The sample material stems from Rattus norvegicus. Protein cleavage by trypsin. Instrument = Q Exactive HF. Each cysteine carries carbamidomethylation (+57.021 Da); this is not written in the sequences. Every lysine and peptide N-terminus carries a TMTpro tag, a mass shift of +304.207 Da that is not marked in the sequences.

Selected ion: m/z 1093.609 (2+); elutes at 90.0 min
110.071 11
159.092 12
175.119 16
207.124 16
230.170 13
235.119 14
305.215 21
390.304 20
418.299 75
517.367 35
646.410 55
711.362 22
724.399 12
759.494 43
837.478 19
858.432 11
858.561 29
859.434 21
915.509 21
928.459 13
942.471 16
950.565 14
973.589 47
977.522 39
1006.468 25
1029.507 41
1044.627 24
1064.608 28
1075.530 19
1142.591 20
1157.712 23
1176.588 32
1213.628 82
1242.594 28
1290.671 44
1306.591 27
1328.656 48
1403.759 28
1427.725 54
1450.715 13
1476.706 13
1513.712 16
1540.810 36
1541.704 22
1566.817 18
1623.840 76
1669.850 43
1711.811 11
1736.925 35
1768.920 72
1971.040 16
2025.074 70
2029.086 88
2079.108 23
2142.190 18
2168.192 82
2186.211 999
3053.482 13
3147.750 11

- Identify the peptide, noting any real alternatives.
  IVEIVDAITTTAQSHQR
Posterior probability: 0.99

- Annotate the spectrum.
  [(110.071, "H immonium"), (175.119, "y1"), (305.215, "whole tag"), (390.304, "a1"), (418.299, "b1"), (517.367, "b2"), (646.410, "b3"), (759.494, "b4"), (858.561, "b5"), (928.459, "y8"), (973.589, "b6"), (1029.507, "y9"), (1044.627, "b7"), (1142.591, "y10"), (1157.712, "b8"), (1213.628, "y11"), (1328.656, "y12"), (1427.725, "y13"), (1540.810, "y14"), (1669.850, "y15"), (1768.920, "y16"), (2186.211, "precursor")]

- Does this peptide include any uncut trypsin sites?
  None were missed.

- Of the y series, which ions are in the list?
  y1, y8, y9, y10, y11, y12, y13, y14, y15 and y16.

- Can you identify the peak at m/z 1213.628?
  Ion y11 is the peak at m/z 1213.628: the last 11 residues (AITTTAQSHQR), charge 1+.